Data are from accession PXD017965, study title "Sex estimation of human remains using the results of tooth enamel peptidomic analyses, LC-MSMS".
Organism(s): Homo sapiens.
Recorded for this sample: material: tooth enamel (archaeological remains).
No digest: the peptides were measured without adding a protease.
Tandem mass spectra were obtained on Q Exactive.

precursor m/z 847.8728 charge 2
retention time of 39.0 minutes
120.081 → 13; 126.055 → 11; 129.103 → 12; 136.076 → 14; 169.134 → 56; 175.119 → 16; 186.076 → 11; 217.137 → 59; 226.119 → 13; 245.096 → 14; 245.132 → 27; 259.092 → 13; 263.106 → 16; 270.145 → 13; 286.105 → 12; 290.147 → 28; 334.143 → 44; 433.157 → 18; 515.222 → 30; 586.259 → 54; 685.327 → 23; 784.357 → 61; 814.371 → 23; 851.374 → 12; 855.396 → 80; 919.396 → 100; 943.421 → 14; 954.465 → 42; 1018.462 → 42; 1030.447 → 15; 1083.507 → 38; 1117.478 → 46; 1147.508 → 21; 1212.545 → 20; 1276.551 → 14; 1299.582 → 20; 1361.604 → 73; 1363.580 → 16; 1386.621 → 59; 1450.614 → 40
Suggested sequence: IMSSEEVAGGREDPM[+15.9949]A - probable, 90%
Mods: oxidation on M15
Formula: C67H111N19O28S2
Calculated mass: 1693.7287 Da
Precursor mass error: +1.4 ppm
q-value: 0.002
Protein's organism: Homo sapiens
Measured neutral mass: 1693.731 Da
Stretches of unproven order: I1-M2, A8-D13, P14-A16
Marked peaks: 217.137 a2, 245.132 b2, 270.145 y3-64, 334.143 y3, 433.157 internal SSEE, 784.357 y8-64, 855.396 y9-64, 919.396 y9, 943.421 b10-18, 954.465 y10-64, 1018.462 y10, 1083.507 y11-64, 1147.508 y11, 1212.545 y12-64, 1276.551 y12, 1299.582 y13-64, 1361.604 b13, 1363.580 y13, 1386.621 y14-64, 1450.614 y14